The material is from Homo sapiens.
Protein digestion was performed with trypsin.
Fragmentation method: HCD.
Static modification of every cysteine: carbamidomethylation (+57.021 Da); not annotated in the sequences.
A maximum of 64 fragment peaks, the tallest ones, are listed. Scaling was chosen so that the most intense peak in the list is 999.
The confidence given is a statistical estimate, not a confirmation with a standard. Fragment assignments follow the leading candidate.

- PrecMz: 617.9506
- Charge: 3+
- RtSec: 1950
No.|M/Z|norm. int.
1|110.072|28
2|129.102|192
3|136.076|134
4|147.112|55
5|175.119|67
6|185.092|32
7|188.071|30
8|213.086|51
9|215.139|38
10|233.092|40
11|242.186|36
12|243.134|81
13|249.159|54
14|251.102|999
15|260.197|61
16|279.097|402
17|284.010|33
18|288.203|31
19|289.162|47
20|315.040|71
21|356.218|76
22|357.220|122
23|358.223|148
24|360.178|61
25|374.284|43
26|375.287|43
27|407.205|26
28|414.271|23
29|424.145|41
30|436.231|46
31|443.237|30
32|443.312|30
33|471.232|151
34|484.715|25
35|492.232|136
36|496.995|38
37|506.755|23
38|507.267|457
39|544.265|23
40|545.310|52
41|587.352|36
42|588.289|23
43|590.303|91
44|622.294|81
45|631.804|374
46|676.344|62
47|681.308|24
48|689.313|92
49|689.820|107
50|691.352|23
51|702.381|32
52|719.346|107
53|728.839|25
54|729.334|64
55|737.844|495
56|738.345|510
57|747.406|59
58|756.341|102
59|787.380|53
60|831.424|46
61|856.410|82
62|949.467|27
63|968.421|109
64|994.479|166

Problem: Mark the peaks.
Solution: imm. H (110.072), imm. Y (136.076), y1 (175.119), internal PD-CO (185.092), internal PD (213.086), a2 (251.102), b2 (279.097), y3 (289.162), y7++ (360.178), internal SYR (407.205), y4 (436.231), y13+++ (492.232), y9++ (506.755), y5 (507.267), internal SYRH (544.265), y10++ (588.289), y6 (622.294), y11++ (631.804), y12++ (689.313), y12++ 13C (689.820), y7 (719.346), y13-H2O++ (728.839), y13-NH3++ (729.334), y13++ (737.844), y13++ 13C (738.345), internal PDSYRH (756.341), y14++ (787.380), y8 (856.410)

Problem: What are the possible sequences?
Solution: DYVPDSYRHPDAFGGR
Match probability: 99%